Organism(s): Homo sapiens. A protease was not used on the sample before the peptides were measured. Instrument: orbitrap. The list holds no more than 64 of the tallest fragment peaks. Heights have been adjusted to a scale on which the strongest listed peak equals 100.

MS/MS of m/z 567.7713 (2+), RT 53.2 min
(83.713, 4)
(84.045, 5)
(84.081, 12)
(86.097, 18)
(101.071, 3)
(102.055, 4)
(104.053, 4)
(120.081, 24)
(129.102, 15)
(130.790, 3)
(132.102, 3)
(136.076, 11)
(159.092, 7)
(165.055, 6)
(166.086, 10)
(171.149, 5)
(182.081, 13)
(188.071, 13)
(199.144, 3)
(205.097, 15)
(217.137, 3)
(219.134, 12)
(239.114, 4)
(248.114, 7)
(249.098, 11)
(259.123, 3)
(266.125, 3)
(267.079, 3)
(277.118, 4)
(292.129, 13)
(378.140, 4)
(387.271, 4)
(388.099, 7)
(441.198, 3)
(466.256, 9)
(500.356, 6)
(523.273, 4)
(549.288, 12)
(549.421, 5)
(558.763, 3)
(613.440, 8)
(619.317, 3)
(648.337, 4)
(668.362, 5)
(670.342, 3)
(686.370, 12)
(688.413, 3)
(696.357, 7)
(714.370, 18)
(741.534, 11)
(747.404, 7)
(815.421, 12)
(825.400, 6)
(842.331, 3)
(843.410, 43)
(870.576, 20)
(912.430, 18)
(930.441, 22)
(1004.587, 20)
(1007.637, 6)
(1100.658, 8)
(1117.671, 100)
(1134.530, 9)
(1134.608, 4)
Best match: RTAHTFESW (almost certain, 98%)
Elemental formula: C51H71N15O15 | Precursor error: +2.3 ppm | Matched intensity: 37% | Backbone bonds with an ion: 4 of 8 | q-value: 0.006 | From protein: Protein Aster-A (GRAMD1A, Q96CP6) | Observed mass: 1133.528 Da | Residues the ladder does not order: R1-H4, T5-F6
Peak annotations: 205.097: y1; 292.129: y2; 466.256: b4; 714.370: b6; 843.410: b7; 930.441: b8; 549.288: b5-H2O; 696.357: b6-H2O; 825.400: b7-H2O; 912.430: b8-H2O; 686.370: a6; 815.421: a7; 558.763: parent-H2O++; 1134.530: parent; 84.045: imm(E-H2O); 102.055: imm(E); 120.081: imm(F); 159.092: imm(W)
Likely interfering peptide: QHEKLIVRI/2 at m/z 568.35, with 132.102: y1; 266.125: b2; 387.271: y3; 500.356: y4; 613.440: y5; 741.534: y6; 870.576: y7; 1007.637: y8